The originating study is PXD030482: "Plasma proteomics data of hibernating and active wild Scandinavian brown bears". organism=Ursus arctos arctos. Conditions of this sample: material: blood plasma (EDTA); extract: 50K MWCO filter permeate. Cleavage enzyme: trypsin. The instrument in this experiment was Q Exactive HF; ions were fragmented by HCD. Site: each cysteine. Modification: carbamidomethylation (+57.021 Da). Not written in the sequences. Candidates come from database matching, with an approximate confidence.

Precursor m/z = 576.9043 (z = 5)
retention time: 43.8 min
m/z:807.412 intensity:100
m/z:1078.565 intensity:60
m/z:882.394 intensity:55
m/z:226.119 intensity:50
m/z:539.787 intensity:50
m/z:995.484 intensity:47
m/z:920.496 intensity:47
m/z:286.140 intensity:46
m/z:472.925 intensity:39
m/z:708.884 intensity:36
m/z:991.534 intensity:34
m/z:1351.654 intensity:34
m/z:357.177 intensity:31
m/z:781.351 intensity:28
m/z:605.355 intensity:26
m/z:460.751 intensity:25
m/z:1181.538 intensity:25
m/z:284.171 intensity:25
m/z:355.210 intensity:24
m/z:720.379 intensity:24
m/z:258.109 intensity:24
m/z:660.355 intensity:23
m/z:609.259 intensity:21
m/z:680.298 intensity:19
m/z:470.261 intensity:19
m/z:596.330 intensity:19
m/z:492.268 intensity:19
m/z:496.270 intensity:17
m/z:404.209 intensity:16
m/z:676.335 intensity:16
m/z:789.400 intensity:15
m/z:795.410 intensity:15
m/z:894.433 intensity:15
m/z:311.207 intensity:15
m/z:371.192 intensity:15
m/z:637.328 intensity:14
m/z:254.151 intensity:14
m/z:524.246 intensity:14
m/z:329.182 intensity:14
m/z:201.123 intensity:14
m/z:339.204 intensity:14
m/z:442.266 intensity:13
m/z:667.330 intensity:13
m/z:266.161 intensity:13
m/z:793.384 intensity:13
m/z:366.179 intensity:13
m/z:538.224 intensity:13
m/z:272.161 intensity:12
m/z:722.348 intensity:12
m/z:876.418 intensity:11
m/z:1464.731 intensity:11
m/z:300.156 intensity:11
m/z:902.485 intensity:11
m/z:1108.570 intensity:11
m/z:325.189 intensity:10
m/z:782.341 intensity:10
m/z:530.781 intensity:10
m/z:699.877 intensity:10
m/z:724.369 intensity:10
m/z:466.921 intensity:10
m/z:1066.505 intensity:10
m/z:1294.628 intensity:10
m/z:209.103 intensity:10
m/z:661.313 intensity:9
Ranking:
1. VADALTTAAGHLDDLPGALSALSDLHAHK | 99%
Modifications: none | Chemical formula: C125H202N36O42 | Monoisotopic mass: 2879.4777 Da | Precursor error: +2.6 ppm | Intensity explained: 72% | Backbone bonds with an ion: 16 of 28
Peak labels: LS internal = 201.123 | HA internal = 209.103 | PGA internal = 226.119 | ALS-H2O internal = 254.151 | ADA internal = 258.109 | y2-H2O = 266.161 | ALS internal = 272.161 | y2 = 284.171 | b3 = 286.140 | DAL internal = 300.156 | a4 = 329.182 | LPGA internal = 339.204 | y3 = 355.210 | b4 = 357.177 | HLD internal = 366.179 | ADAL internal = 371.192 | y7++ = 404.209 | a5 = 442.266 | y8++ = 460.751 | b5 = 470.261 | y14+++ = 472.925 | y4 = 492.268 | y9++ = 496.270 | y10-H2O++ = 530.781 | y10++ = 539.787 | y11++ = 596.330 | y5 = 605.355 | y13++ = 660.355 | b14-H2O++ = 667.330 | b14++ = 676.335 | y14-H2O++ = 699.877 | y14++ = 708.884 | y6 = 720.379 | y7-H2O = 789.400 | y7 = 807.412 | y8-H2O = 902.485 | y8 = 920.496 | y9 = 991.534 | y10 = 1078.565 | b14 = 1351.654 | b15 = 1464.731